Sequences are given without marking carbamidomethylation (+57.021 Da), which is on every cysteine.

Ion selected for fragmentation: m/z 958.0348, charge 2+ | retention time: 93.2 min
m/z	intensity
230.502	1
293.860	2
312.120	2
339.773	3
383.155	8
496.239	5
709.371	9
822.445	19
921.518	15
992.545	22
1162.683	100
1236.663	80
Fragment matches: y12 (1162.683), b3 (312.120), b4 (383.155), b5 (496.239)
Assignment: [Gln->pyro-Glu]-QAEALSAVPGPLLVVGTPGR (prob. 60%)

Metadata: organism=Chlamydomonas reinhardtii. Cleaved with trypsin. Mass spectrometer: Q Exactive HF.